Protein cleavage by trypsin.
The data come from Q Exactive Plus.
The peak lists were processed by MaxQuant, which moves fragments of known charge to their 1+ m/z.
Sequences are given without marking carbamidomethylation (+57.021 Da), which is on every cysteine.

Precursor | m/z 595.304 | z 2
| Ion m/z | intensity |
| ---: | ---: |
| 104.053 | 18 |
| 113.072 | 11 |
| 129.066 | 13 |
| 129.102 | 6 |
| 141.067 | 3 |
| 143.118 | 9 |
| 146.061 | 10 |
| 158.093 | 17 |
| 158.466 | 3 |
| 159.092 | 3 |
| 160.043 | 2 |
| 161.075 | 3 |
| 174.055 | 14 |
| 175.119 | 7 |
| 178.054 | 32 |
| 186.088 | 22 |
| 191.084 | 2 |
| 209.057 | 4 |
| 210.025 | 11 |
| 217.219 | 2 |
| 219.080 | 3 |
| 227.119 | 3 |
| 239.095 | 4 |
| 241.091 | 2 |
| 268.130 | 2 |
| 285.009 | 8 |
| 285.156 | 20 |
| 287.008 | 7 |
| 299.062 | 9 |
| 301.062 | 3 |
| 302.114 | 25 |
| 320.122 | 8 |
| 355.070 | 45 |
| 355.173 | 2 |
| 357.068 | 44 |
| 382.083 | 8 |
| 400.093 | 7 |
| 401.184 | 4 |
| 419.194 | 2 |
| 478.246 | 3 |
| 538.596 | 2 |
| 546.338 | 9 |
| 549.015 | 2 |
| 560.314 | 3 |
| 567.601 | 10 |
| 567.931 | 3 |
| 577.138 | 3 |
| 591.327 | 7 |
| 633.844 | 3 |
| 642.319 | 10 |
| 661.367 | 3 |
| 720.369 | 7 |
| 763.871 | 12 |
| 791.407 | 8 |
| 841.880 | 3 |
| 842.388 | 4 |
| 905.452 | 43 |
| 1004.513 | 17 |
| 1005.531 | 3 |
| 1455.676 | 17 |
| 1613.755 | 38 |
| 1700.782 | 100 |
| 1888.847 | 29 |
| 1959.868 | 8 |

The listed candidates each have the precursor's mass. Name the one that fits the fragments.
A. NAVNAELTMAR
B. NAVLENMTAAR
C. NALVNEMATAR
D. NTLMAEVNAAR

Answer: A

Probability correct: 99%
Fragment matches: {"imm. M": 104.05, "a_2": 158.09, "y_1": 175.12, "b_2": 186.09, "b_3-NH3": 268.13, "b_3": 285.16, "y_4": 478.25, "y_5": 591.33, "y_6": 720.37, "y_7": 791.41, "y_8": 905.45, "y_9": 1004.51}